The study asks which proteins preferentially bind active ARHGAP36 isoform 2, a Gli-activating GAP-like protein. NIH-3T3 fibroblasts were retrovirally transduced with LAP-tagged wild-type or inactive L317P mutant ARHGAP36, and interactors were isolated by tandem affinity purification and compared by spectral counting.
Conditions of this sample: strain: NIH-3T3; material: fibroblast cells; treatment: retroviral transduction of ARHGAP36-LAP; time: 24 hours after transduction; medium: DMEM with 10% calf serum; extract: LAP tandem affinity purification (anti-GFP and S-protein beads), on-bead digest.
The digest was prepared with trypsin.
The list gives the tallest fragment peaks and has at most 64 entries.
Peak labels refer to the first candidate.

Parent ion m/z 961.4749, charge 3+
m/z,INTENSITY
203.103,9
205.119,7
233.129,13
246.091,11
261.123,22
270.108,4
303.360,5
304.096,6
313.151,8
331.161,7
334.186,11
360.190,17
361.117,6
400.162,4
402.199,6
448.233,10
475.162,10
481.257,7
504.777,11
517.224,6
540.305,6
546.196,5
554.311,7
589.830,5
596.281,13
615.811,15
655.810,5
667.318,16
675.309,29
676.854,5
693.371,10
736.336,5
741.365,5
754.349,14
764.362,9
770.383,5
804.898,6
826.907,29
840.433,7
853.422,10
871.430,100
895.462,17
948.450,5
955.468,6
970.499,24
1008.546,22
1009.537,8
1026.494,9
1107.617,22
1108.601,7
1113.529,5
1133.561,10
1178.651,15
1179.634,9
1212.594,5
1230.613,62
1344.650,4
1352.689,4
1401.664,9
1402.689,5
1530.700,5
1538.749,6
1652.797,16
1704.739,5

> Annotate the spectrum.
[(205.12, "y_2"), (675.31, "y_6"), (871.43, "y_8"), (970.50, "y_9"), (1133.56, "y_10"), (1230.61, "y_11"), (615.81, "y_11^2"), (1344.65, "y_12"), (1401.66, "y_13"), (203.10, "b_2"), (331.16, "b_3"), (402.20, "b_4"), (517.22, "b_5"), (895.46, "b_8"), (448.23, "b_8^2"), (1008.55, "b_9"), (504.78, "b_9^2"), (1107.62, "b_10"), (554.31, "b_10^2"), (1178.65, "b_11"), (589.83, "b_11^2"), (1352.69, "b_12"), (676.85, "b_12^2"), (741.37, "b_13^2"), (1538.75, "b_14"), (1652.80, "b_15"), (826.91, "b_15^2"), (853.42, "y_8-H2O"), (1212.59, "y_11-H2O"), (313.15, "b_3-H2O"), (764.36, "b_7-H2O"), (948.45, "b_17-NH3^2"), (955.47, "p-H2O^3"), (233.13, "internal-PY-CO"), (246.09, "internal-AC[+71.0371]"), (261.12, "internal-PY"), (304.10, "internal-C[+71.0371]E"), (334.19, "internal-PVH"), (360.19, "internal-PYV"), (361.12, "internal-C[+71.0371]EG"), (400.16, "internal-HFD"), (475.16, "internal-C[+71.0371]EGN"), (481.26, "internal-PVHF"), (596.28, "internal-PVHFD"), (667.32, "internal-PVHFDA"), (693.37, "internal-PYVPVH")]

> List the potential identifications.
TTQAN[+0.9840]KHIIVAC[+71.0371]EGNPYVPVHFDASV
Assignment confidence: fairly high, 95%